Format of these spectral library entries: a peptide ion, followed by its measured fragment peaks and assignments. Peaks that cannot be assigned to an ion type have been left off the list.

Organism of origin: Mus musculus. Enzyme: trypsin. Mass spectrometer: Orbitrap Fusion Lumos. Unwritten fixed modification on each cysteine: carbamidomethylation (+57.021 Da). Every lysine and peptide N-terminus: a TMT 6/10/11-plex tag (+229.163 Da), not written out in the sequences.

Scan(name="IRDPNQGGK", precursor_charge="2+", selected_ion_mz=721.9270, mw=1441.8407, peakList=[(230.170, 70, "cleaved tag"), (315.259, 12, "a1"), (343.254, 12, "b1"), (376.276, 11, "y1"), (433.297, 9, "y2"), (482.329, 8, "b2-NH3"), (490.318, 20, "y3"), (499.355, 20, "b2"), (550.804, 5, "y8++"), (597.356, 61, "b3-NH3"), (601.351, 5, "y4-NH3"), (614.382, 79, "b3"), (618.377, 11, "y4"), (712.921, 9, "prec-H2O++"), (715.393, 5, "y5-NH3"), (732.419, 7, "y5"), (808.452, 4, "b5-NH3"), (825.478, 7, "b5"), (829.472, 100, "y6"), (925.541, 4, "a6"), (926.489, 3, "y7-H2O"), (927.468, 3, "y7-NH3"), (936.509, 4, "b6-NH3"), (944.498, 11, "y7"), (953.537, 4, "b6"), (1010.557, 3, "b7"), (1050.551, 3, "b8-NH3"), (1067.578, 5, "b8"), (1083.574, 5, "y8-NH3"), (1100.599, 4, "y8")])
Confidence in the match: 0.99

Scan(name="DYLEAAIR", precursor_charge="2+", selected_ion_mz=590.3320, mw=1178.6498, peakList=[(136.075, 9, "imm. Y"), (157.133, 7, "internal AI-CO"), (158.092, 11, "y1-NH3"), (175.118, 86, "y1"), (185.128, 5, "internal AI"), (230.169, 61, "cleaved tag"), (271.176, 26, "y2-NH3"), (288.203, 7, "y2"), (342.213, 5, "y3-NH3"), (345.197, 38, "b1"), (406.196, 8, "internal YLE"), (430.276, 47, "y4"), (477.233, 5, "internal YLEA"), (480.264, 11, "a2"), (508.259, 36, "b2"), (559.321, 6, "y5"), (593.347, 11, "a3"), (621.343, 46, "b3"), (672.403, 20, "y6"), (722.391, 15, "a4"), (750.386, 100, "b4"), (793.430, 9, "a5"), (821.423, 94, "b5"), (835.466, 65, "y7"), (864.468, 9, "a6"), (892.460, 70, "b6")])
Confidence in the match: 0.99